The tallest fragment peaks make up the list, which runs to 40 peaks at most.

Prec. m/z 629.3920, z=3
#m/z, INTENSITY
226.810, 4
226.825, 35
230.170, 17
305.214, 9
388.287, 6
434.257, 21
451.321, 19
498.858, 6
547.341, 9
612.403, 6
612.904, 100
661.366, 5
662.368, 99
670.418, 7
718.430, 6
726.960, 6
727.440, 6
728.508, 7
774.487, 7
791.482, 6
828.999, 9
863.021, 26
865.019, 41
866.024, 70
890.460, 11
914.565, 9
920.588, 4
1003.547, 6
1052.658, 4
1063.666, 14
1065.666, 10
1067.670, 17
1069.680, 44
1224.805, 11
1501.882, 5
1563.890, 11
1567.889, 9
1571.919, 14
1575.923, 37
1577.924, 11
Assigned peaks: 305.214 is tag ion, 434.257 is b1, 451.321 is y1, 498.858 is y3++, 547.341 is b2, 612.904 is y5++, 662.368 is b3, 670.418 is y6++, 718.430 is b7++, 726.960 is y7++, 774.487 is int. PMIK(+304.21), 890.460 is b5, 1003.547 is b6, 1224.805 is y5
Shortlist:
* (+304.21)-ELDPMIK(+304.21)K(+304.21) - 50%
* (+304.21)-ELDPMLK(+304.21)K(+304.21) - 50%

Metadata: Digest: trypsin. Instrument used: Orbitrap Fusion Lumos.